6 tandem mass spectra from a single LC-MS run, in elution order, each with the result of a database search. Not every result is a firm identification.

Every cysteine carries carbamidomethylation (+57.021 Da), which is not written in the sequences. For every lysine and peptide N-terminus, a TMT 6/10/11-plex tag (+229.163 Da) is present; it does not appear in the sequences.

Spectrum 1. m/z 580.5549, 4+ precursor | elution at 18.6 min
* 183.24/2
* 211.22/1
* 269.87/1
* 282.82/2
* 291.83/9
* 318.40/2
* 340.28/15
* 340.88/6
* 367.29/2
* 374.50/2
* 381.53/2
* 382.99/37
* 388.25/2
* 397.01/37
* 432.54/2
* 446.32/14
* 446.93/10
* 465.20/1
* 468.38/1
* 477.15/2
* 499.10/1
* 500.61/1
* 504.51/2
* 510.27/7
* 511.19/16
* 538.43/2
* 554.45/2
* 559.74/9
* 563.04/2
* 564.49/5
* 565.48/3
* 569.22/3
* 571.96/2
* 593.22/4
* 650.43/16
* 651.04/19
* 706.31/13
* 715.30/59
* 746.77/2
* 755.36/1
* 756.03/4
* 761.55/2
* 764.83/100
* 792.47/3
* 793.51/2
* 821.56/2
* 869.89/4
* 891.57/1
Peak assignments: 764.83 (y11²⁺); 715.30 (y10²⁺); 397.01 (b5²⁺); 511.19 (b7²⁺); 650.43 (y9²⁺); 340.28 (b4²⁺); 446.32 (b6²⁺); 706.31 (y10-NH3²⁺ or y10-H2O²⁺); 559.74 (b8-NH3²⁺ or b8-H2O²⁺); 291.83 (b3²⁺); 792.47 (b5); 793.51 (b5+i); 367.29 (b1); 554.45 (a3)
Proposed sequence: HTNPIVEN[+0.9840]GQTHPCQK
Match confidence: more likely than not, 70%
Other candidates: HTNPIVENGQ[+0.9840]THPCQK (less likely, 25%)
Same sequence; the site is what is uncertain.
Organism: Homo sapiens | Precursor neutral mass: 2318.190 Da

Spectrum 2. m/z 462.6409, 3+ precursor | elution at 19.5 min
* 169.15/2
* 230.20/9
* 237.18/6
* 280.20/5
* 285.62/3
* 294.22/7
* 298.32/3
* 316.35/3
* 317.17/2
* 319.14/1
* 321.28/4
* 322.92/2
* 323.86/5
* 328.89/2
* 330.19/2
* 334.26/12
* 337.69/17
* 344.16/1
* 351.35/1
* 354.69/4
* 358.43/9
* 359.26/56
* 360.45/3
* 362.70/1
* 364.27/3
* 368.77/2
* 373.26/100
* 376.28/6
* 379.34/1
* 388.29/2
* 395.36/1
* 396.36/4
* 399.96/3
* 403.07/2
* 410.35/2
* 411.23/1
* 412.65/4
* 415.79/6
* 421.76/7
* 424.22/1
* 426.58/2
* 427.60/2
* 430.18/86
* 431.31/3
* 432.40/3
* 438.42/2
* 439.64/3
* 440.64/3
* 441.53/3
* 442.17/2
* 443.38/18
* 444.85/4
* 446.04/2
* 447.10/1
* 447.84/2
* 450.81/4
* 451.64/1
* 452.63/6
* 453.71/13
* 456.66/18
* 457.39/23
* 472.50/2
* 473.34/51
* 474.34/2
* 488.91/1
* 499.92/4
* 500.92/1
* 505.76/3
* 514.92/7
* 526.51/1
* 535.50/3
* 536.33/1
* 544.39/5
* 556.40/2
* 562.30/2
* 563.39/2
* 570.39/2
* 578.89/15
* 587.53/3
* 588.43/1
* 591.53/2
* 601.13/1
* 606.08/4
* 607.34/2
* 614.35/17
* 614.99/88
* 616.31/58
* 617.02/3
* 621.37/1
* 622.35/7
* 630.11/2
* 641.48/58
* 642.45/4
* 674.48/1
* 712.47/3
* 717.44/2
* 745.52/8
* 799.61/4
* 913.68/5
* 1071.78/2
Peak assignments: 373.26 (b3²⁺); 641.48 (y4); 359.26 (y1-NH3); 473.34 (y2); 457.39 (b5²⁺); 456.66 (p-H2O³⁺); 337.69 (b2²⁺); 358.43 (y1-H2O); 745.52 (b3); 421.76 (b4²⁺); 376.28 (y1); 913.68 (b5); 544.39 (y3); 642.45 (y4+i); 799.61 (y6); 321.28 (y4²⁺); 712.47 (y5); 587.53 (b1); 360.45 (y1-NH3+i); 474.34 (y2+i); 588.43 (b1+i)
Proposed sequence: KSAPAPK
Match confidence: almost certain, 99%
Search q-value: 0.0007 | Precursor neutral mass: 1384.901 Da

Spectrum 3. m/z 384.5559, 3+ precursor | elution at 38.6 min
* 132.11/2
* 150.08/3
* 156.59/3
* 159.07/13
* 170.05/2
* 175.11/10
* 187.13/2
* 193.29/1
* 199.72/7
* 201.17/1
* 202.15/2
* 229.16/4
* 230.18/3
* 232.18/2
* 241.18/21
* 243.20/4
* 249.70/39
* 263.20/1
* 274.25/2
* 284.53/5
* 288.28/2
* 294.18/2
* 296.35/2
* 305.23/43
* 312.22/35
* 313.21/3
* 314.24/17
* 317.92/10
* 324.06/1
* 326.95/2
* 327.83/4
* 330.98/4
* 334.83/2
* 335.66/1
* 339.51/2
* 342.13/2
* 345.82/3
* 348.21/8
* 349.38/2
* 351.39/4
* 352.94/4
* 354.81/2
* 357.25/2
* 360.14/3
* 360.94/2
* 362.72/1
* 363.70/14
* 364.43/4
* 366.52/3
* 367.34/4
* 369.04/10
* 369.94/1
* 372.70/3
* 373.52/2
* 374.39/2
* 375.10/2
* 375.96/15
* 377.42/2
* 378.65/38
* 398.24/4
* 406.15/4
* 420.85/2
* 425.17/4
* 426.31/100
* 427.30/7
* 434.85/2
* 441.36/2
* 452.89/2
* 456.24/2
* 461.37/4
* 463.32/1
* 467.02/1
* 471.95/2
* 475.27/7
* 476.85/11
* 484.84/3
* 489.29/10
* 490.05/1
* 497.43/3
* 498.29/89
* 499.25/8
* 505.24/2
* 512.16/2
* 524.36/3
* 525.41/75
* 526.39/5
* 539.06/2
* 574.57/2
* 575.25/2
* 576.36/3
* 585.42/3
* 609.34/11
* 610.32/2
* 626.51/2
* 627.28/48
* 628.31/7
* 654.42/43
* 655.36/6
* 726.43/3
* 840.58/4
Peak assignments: 426.31 (b2); 498.29 (y3); 525.41 (b3); 627.28 (y4); 654.42 (b4); 305.23 (y4-H2O²⁺); 249.70 (y3²⁺); 378.65 (p-H2O³⁺); 312.22 (y2); 314.24 (y4²⁺); 363.70 (y5²⁺); 159.07 (immonium W); 609.34 (y4-H2O); 175.11 (y1); 489.29 (b6²⁺); 499.25 (y3+i); 628.31 (y4+i); 427.30 (b2+i); 655.36 (b4+i); 526.39 (b3+i); 840.58 (b5); 726.43 (y5); 497.43 (a3); 294.18 (y2-H2O)
Proposed sequence: PVVEWHR
Match confidence: almost certain, 99%
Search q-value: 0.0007 | Organism: Homo sapiens | Precursor neutral mass: 1150.646 Da

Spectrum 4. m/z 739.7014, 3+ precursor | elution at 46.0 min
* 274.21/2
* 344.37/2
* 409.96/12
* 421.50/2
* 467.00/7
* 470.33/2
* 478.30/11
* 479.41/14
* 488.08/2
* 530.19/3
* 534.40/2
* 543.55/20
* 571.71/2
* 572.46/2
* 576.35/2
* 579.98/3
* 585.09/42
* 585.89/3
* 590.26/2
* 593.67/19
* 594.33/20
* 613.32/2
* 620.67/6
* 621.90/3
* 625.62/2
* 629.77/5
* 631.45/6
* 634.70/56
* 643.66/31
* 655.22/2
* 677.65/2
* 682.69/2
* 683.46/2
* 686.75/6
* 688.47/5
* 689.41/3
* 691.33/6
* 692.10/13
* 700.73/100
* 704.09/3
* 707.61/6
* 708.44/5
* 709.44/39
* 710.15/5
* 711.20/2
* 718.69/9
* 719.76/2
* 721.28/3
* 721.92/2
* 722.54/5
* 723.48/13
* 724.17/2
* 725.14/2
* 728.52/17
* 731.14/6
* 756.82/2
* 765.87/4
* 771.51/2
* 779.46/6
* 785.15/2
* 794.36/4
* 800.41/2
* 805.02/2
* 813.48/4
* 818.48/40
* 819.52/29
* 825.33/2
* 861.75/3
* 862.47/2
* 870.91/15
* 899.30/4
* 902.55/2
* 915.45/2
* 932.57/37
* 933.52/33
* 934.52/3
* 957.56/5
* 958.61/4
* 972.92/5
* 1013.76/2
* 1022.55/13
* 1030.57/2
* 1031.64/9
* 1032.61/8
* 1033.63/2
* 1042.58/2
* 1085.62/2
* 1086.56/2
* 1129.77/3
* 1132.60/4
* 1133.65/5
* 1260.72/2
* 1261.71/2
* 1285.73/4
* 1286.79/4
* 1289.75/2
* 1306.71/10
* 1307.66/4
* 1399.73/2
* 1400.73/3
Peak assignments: 700.73 (b11²⁺); 634.70 (b10-H2O²⁺); 585.09 (b9-H2O²⁺); 818.48 (y7); 932.57 (y8); 643.66 (b10²⁺); 543.55 (b8²⁺); 593.67 (b9²⁺); 870.91 (b14²⁺); 479.41 (b7²⁺); 409.96 (y7²⁺); 478.30 (y4); 1031.64 (y9); 631.45 (b3); 957.56 (b7); 1132.60 (y10); 1285.73 (b10); 576.35 (y5-NH3); 1399.73 (b11); 1085.62 (b8); 1260.72 (y11)
Proposed sequence: HYTGPGDQTVNPQN[+0.9840]GFVR
Match confidence: more likely than not, 75%
Other candidates: HYTGPGDQTVNPQ[+0.9840]NGFVR (less likely, 20%)
Same sequence; the site is what is uncertain.
Organism: Homo sapiens | Precursor neutral mass: 2216.082 Da

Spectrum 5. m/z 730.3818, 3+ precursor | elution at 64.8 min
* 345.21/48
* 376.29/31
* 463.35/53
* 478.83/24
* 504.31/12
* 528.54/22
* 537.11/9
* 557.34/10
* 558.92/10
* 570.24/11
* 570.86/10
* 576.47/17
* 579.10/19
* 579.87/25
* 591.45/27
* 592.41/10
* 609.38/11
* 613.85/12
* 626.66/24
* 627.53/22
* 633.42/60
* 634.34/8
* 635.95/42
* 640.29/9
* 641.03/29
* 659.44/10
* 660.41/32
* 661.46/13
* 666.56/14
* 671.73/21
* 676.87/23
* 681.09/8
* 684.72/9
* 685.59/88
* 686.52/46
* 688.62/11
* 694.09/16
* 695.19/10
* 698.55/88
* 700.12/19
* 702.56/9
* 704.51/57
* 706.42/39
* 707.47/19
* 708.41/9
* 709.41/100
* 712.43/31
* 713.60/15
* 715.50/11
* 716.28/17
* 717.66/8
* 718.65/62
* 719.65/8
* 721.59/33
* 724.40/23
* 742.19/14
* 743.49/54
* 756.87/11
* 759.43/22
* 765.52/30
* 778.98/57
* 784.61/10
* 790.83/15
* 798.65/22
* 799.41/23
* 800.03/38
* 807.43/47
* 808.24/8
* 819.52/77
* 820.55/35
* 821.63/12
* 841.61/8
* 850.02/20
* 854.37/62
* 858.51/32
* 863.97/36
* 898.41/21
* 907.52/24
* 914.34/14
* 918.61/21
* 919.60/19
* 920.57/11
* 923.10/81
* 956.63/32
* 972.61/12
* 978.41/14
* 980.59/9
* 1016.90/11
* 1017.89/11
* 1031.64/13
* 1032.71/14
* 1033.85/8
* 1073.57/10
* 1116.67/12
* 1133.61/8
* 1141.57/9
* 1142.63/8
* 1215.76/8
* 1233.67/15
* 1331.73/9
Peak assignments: 923.10 (y15²⁺); 819.52 (y6); 633.42 (y4); 704.51 (y5); 778.98 (b12²⁺); 743.49 (b11²⁺); 463.35 (y2); 345.21 (b1); 807.43 (b13²⁺); 863.97 (b14²⁺); 820.55 (y6+i); 660.41 (b4); 858.51 (b6); 956.63 (y7); 376.29 (y1); 765.52 (y12²⁺); 478.83 (y7²⁺); 907.52 (b15²⁺); 759.43 (b5); 576.47 (y3); 1233.67 (b9); 666.56 (y10²⁺); 661.46 (b4+i); 972.61 (b7); 1116.67 (y8); 609.38 (y9²⁺); 1073.57 (b8); 558.92 (y8²⁺); 1331.73 (y10); 634.34 (y4+i); 1215.76 (b9-H2O)
Proposed sequence: N[+0.9840]VTDVVNTCHDAGISK
Match confidence: almost certain, 98%
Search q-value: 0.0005 | Organism: Homo sapiens | Precursor neutral mass: 2188.124 Da

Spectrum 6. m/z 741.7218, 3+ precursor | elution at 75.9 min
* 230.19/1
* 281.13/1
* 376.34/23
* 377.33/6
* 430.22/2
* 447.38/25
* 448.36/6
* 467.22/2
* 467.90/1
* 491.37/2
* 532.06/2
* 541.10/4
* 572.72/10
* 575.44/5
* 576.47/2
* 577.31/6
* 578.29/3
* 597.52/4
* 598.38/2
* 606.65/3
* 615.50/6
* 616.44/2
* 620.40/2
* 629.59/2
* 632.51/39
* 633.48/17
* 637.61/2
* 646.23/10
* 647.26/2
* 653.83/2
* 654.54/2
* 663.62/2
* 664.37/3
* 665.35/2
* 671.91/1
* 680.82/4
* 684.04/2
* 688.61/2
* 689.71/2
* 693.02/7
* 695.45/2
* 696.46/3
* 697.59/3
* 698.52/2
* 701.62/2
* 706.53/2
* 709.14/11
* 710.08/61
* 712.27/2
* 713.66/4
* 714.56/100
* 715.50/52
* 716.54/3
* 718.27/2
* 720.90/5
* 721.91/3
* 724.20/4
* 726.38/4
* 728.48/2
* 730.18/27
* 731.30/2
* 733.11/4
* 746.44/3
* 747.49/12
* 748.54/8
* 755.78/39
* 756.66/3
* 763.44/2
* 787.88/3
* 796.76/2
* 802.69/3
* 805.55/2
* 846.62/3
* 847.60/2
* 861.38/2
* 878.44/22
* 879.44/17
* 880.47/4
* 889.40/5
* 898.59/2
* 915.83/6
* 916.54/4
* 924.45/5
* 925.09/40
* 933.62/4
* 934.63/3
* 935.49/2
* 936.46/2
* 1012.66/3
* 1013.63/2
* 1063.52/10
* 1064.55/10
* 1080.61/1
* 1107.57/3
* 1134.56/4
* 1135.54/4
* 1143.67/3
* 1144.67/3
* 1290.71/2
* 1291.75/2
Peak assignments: 714.56 (b5); 715.50 (b5+i); 755.78 (y12²⁺); 632.51 (y4); 730.18 (b12-H2O²⁺); 447.38 (y2); 376.34 (y1); 633.48 (y4+i); 747.49 (y5); 572.72 (b9²⁺); 646.23 (b10²⁺); 1063.52 (y8-NH3); 448.36 (y2+i); 377.33 (y1+i); 575.44 (y3); 933.62 (y7); 541.10 (y8²⁺); 916.54 (y7-NH3); 934.63 (y7+i); 696.46 (b5-H2O); 1012.66 (b8); 1143.67 (b9); 663.62 (y10²⁺); 576.47 (y3+i); 1290.71 (b10); 1080.61 (y8)
Proposed sequence: VNATVPSNMM[+15.9949]SVN[+0.9840]GQAK
Match confidence: more likely than not, 80%
Other candidates: VNATVPSNMM[+15.9949]SVNGQ[+0.9840]AK (less likely, 10%)
Same sequence; the site is what is uncertain.
Organism: Homo sapiens | Precursor neutral mass: 2222.144 Da

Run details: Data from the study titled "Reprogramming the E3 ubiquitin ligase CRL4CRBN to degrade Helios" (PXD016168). Sample species: Homo sapiens. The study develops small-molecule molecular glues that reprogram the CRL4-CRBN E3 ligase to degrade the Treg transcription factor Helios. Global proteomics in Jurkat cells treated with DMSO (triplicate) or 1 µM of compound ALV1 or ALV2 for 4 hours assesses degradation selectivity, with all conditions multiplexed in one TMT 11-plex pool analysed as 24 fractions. Recorded for this sample: run type: fraction series; strain: Jurkat; material: cells; health: T-cell acute lymphoblastic leukemia cell line; time: 4 hours; tmt channels: vehicle (DMSO) x3, ALV1 1 µM, ALV2 1 µM; fraction: 17. The protease here was trypsin. Fragmentation was carried out by CID, with Orbitrap Fusion Lumos as the instrument. The fragment scans are low resolution (about ±0.5 m/z).